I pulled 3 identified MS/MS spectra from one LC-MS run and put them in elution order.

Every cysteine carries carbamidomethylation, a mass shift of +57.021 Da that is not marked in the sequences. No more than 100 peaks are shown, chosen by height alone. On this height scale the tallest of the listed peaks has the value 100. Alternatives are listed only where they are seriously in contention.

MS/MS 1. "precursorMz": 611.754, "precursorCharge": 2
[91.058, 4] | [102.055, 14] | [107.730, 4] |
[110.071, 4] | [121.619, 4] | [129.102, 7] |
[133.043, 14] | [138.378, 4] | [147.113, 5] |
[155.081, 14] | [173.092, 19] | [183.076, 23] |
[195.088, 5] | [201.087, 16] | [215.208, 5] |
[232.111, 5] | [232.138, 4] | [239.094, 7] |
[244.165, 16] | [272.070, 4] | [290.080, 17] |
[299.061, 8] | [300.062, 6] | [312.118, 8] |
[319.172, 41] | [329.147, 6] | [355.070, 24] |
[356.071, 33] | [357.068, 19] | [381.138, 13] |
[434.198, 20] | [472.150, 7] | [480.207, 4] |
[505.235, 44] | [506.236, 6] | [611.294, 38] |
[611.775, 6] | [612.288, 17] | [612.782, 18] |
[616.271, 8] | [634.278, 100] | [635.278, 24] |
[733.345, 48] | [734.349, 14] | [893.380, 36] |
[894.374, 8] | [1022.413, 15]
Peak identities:
102.06 a1
133.04 C(cam) immonium
173.09 a2
183.08 b2-H2O
201.09 b2
232.14 y2
272.07 int. EC-H2O
290.08 int. EC
312.12 b3-H2O
319.17 y3
434.20 y4
472.15 b4-H2O
505.24 y5
506.24 y5 M+1
616.27 y6-H2O
634.28 y6
635.28 y6 M+1
733.35 y7
734.35 y7 M+1
893.38 y8
1022.41 y9
Hits: {"EAECVEADSGR": "99%"}
Share of listed intensity explained: 63%
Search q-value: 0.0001

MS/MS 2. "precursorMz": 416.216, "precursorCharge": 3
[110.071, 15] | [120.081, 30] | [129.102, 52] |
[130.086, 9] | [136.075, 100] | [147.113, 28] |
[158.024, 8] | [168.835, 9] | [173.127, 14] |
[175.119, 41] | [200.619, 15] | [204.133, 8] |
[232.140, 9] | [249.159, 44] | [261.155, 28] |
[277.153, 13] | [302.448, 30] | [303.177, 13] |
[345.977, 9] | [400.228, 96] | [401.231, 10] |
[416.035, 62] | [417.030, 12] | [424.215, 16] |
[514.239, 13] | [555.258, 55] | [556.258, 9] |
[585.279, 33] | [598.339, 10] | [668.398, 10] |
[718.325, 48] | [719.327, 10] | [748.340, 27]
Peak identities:
110.07 H immonium
120.08 F immonium
136.08 Y immonium
175.12 y1
200.62 y4++
232.14 y2
303.18 y3
400.23 y4
401.23 y4 M+1
514.24 b5
585.28 b6
748.34 b7
Hits: {"SFHAAAYVPAGR": "99%"}
Share of listed intensity explained: 45%
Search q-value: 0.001
Protein match: Multiple epidermal growth factor-like domains protein 8 (MEGF8, Q7Z7M0)

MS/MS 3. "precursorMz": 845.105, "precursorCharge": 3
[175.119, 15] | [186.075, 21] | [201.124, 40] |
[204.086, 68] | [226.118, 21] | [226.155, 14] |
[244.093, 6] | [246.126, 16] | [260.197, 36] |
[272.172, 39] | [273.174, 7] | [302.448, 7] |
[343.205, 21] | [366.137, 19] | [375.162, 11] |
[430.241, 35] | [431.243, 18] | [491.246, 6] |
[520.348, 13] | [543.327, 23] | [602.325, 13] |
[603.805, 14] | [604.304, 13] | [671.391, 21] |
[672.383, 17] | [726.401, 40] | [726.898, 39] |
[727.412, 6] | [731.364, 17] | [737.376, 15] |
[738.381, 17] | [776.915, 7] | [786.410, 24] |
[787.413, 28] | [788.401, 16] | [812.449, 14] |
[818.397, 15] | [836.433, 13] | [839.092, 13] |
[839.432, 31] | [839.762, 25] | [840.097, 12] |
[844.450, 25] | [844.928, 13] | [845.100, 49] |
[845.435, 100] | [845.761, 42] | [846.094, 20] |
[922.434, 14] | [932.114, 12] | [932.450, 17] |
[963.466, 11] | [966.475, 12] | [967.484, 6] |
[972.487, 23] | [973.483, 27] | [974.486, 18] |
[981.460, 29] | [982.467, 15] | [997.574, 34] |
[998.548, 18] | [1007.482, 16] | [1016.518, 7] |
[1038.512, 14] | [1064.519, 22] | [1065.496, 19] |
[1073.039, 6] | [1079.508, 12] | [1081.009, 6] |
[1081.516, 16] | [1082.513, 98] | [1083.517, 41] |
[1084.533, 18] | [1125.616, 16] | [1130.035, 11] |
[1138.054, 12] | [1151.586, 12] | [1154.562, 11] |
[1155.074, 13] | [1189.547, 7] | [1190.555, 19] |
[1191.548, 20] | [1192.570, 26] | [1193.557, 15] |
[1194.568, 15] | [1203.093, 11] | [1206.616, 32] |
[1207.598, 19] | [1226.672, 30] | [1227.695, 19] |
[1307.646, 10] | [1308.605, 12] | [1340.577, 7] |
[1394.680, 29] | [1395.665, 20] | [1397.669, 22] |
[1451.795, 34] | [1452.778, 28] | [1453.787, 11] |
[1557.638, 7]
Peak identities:
226.16 b2
260.20 y2
375.16 int. PYN
491.25 b8++
520.35 y4
602.33 b5
726.40 y12++
726.90 y12++ M+1
731.36 b6
776.92 y13++
812.45 y6
818.40 b7
839.09 p-H2O+++
839.43 p-NH3+++
839.76 p-NH3+++ M+1
840.10 p-NH3+++ M+2
845.10 p+++
845.44 p+++ M+1
963.47 b8-H2O
966.48 y16++
981.46 b8
982.47 b8 M+1
997.57 y8
1007.48 b17++
1064.52 b9-H2O
1065.50 b9-NH3
1073.04 y18++
1081.01 b18++
1082.51 b9
1083.52 b9 M+1
1125.62 y9
1154.56 y19++
1194.57 y20-NH3++
1203.09 y20++
1226.67 y10
1307.65 b11
1451.80 y12
Hits: {"KPYNVESYTPQTQGKYEFILK": "99%"}
Share of listed intensity explained: 43%
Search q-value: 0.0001
Protein match: Complement component C8 beta chain (C8B, P07358)

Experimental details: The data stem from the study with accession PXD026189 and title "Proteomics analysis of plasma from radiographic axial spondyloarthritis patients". Sample: Homo sapiens. Plasma proteomics of biologic-naive axial spondyloarthritis patients before and during treatment with the TNF inhibitor adalimumab, sampled at baseline, day 3-5, week 2 and week 14. Patients were classified as responders or non-responders by ASAS20 at week 14 to find markers of treatment effect and response. Recorded for this sample: material: depleted plasma; time: baseline; treatment: none (pre-treatment); clinical group: axial spondyloarthritis, non-responder. Proteins were cut into peptides with trypsin. Mass spectrometer: Q Exactive HF.